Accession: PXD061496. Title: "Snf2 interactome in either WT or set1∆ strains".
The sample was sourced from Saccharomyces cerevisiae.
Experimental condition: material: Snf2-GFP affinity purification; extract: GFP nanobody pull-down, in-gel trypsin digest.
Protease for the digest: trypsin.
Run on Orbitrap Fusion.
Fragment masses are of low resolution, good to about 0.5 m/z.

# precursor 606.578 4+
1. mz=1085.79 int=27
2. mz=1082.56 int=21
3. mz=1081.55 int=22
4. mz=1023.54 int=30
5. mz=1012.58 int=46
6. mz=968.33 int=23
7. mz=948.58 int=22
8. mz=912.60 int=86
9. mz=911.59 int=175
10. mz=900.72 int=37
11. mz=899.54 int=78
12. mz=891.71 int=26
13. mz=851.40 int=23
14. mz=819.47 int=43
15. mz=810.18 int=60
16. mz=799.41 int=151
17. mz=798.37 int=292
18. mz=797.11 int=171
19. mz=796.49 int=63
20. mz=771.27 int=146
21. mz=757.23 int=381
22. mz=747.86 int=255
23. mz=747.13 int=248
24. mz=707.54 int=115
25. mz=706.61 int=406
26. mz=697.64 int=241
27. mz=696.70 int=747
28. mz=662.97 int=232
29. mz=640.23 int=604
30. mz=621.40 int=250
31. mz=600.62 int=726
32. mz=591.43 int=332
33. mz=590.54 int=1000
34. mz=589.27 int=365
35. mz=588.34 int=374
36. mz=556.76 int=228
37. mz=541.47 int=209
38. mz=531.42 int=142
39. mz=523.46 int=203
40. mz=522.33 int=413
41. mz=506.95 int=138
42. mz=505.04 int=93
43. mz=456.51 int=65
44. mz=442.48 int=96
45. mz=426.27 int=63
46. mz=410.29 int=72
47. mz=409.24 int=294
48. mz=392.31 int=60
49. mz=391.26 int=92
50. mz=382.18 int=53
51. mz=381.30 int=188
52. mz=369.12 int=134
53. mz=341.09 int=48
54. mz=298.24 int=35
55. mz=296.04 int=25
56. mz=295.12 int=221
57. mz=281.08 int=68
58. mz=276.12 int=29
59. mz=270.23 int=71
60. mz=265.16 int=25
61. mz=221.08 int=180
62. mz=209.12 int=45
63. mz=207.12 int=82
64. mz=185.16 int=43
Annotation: {"y9^2": 556.76, "y11^2 +VL": 662.97, "y12^2 +S": 706.61, "y13^2 +T": 757.23, "y13^3": 505.04, "y19^3": 747.13, "b2 +IA": 185.16, "b3 +L": 298.24, "b4 +Q": 426.27, "b7 +DKE": 798.37, "b8 +I": 911.59, "b8^2": 456.51, "b9 +T": 1012.58, "b9^2": 506.95, "b14^2": 771.27, "b10-H2O": 1081.55, "a3": 270.23, "b4-NH3 or y10^3": 409.24, "y7^2 or y11^3": 442.48, "b5 or b10-H2O^2": 541.47, "b7 M+1": 799.41, "b8 M+1": 912.60}
Peptide candidates: {"IALQDKEITSVLS[Formyl]NLHESNKR": "70%", "IALQDKEITSVLSNLHES[Formyl]NKR": "15%", "none of these": "15%"}
From protein: Transcription regulatory protein SNF12 (SNF12, P53628)
Location: 480-500
Observed mass: 2422.283 Da